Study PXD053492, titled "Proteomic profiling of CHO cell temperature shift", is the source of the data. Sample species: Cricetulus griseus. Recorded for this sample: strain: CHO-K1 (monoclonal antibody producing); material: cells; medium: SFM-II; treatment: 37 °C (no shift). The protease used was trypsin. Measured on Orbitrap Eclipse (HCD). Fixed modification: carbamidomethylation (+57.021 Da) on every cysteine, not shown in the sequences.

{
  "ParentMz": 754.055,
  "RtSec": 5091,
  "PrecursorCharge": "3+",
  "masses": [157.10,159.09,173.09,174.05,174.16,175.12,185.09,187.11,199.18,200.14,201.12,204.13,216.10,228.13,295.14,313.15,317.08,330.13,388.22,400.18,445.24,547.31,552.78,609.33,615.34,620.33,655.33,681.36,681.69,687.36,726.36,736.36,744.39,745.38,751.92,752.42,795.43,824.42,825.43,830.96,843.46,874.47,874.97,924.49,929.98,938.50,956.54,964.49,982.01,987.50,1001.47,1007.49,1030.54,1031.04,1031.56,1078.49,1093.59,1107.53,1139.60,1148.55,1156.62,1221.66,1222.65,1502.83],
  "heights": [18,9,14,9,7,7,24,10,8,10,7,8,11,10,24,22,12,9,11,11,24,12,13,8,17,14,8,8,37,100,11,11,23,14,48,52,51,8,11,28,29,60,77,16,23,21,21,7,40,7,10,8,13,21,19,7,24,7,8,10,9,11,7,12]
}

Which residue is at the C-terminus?
Residue: lysine (K).

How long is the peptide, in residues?
Length: 23 residues.

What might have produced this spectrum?
EAPSQSASPALQHLVEGLGPSGK
Probability correct: 99%
Alternatives: none

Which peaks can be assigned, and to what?
204.13 [y2]; 388.22 [y4]; 445.24 [y5]; 615.34 [y7]; 744.39 [y8]; 843.46 [y9]; 956.54 [y10]; 1093.59 [y11]; 547.31 [y11++]; 1221.66 [y12]; 1502.83 [y15]; 751.92 [y15++]; 795.43 [y16++]; 830.96 [y17++]; 874.47 [y18++]; 938.50 [y19++]; 982.01 [y20++]; 1030.54 [y21++]; 687.36 [y21+++]; 187.11 [y2-NH3]; 726.36 [y8-H2O]; 929.98 [y19-NH3++]; 173.09 [a2]; 157.10 [int(PS-CO)]; 185.09 [int(PS)]; 216.10 [int(SQ)]; 228.13 [int(GLG)]; 295.14 [int(PSQ-H2O)]; 313.15 [int(PSQ)]; 400.18 [int(PSQS)]; 752.42 [y15++ 13C]; 874.97 [y18++ 13C]; 1031.04 [y21++ 13C]